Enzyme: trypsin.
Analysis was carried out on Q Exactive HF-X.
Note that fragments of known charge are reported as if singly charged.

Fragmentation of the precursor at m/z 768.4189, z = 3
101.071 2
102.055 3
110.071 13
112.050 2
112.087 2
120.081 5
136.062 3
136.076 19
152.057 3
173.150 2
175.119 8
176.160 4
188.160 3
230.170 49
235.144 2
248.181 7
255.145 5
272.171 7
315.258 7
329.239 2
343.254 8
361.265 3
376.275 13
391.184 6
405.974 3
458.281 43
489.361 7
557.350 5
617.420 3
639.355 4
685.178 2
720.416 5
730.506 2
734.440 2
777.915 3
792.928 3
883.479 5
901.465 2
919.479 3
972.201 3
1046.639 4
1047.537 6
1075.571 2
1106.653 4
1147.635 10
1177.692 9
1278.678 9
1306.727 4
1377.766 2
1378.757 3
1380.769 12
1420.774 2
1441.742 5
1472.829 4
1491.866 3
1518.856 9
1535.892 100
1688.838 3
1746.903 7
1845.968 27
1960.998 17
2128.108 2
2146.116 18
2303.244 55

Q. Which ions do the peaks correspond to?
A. 175.119 y1 +R, 272.171 y2 +P, 1106.653 y8, 1177.692 y9 +A, 1306.727 y10 +E, 1420.774 y11 +N, 1746.903 y13 +YY, 1845.968 y14 +V, 1960.998 y15 +N[+0.9840], 343.254 b1 +[+229.1629]-I, 458.281 b2 +N[+0.9840], 557.350 b3 +V, 720.416 b4 +Y, 883.479 b5 +Y, 255.145 y2-NH3, 315.258 a1, 2303.244 prec, 102.055 imm. E, 112.087 imm. R-NH3, 136.076 imm. Y, 230.170 whole tag

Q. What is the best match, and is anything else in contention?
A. [+229.1629]-IN[+0.9840]VYYNEATGGK[+229.1629]YVPR
ID confidence: 99%

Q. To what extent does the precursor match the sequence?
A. The calculated value is m/z 768.4194, and the resulting error is -0.6 ppm.

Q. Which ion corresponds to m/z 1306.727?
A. At m/z 1306.727: y10, corresponding to the last 10 residues (EATGGKYVPR), charge 1+.